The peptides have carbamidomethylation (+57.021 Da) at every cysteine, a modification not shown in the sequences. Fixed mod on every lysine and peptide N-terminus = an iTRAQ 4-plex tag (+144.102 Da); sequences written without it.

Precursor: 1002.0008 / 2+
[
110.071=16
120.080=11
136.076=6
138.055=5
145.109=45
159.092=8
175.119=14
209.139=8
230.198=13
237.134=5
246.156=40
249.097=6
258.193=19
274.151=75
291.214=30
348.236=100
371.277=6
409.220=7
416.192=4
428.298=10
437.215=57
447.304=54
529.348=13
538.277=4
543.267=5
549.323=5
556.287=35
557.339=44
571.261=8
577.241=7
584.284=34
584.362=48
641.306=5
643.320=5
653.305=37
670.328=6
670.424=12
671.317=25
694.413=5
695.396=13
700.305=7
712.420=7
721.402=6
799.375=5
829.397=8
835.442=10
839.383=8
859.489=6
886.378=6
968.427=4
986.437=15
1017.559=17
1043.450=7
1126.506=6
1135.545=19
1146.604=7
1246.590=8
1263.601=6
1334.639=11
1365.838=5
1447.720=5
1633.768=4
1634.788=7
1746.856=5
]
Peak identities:
291.214 → y1 +K
348.236 → y2 +G
447.304 → y3 +V
584.362 → y4 +H
712.420 → y5 +Q
859.489 → y6 +F
1017.559 → y8 +GT
1146.604 → y9 +E
274.151 → b1 +E
437.215 → b2 +Y
584.284 → b3 +F
671.317 → b4 +S
986.437 → b6 +WE
1043.450 → b7 +G
695.396 → y5-NH3
653.305 → b4-H2O
839.383 → b5-H2O
968.427 → b6-H2O
1126.506 → b8-H2O
246.156 → a1
409.220 → a2
556.287 → a3
643.320 → a4
209.139 → int(HV-CO)
237.134 → int(HV)
110.071 → imm H
120.080 → imm F
136.076 → imm Y
159.092 → imm W
145.109 → whole tag
Possible peptides:
- EYFSWEGTFQHVGK, 0.99
Intensity explained: 71% | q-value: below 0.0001 | Protein: Elongation factor 1-gamma (Eef1g, Q9D8N0) | Protein positions: 415-428

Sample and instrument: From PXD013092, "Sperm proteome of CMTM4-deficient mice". Species sampled: Mus musculus. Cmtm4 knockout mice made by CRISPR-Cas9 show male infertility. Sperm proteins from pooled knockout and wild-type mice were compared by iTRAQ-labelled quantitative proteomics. Recorded for this sample: material: sperm; itraq mix: Cmtm4 knockout and wild type. The peptides result from digestion with trypsin. Instrument of acquisition: Q Exactive.